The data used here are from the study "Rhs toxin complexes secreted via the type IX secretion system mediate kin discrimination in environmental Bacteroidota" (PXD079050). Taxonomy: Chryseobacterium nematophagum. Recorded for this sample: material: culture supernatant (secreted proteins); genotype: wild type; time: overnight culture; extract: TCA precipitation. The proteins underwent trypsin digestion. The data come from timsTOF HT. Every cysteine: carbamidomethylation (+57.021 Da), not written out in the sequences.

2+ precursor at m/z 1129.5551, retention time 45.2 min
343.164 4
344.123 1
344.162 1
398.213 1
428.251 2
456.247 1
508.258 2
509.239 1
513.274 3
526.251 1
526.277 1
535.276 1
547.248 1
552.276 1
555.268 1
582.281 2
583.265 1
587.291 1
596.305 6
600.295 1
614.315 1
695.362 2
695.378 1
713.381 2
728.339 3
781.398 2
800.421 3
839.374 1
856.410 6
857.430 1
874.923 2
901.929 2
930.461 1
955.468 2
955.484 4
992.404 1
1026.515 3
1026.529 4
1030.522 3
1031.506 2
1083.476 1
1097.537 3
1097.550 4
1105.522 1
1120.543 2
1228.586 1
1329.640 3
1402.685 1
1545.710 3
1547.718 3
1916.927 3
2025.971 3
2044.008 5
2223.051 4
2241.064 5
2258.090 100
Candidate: VN(deam)QIGSLSETMAAVQMAQHNK (75%); or VNQ(deam)IGSLSETMAAVQMAQHNK (20%)
The peaks do not settle the modification site.
Precursor neutral mass: 2257.096 Da
Interpreted peaks, taking the likeliest candidate: 343.164 = b3, 398.213 = y3, 428.251 = a4, 456.247 = b4, 509.239 = y4-NH3, 513.274 = b5, 526.277 = y4, 582.281 = b6-H2O, 583.265 = b6-NH3, 600.295 = b6, 695.378 = b7-H2O, 713.381 = b7, 728.339 = y6, 800.421 = b8, 839.374 = y7-NH3, 856.410 = y7, 901.929 = y17++, 955.484 = y8, 1026.515 = y9, 1030.522 = b10, 1097.550 = y10, 1120.543 = precursor-H2O++, 1228.586 = y11, 1329.640 = y12, 1402.685 = b14, 1545.710 = y14, 2025.971 = y19-H2O, 2044.008 = y19, 2258.090 = precursor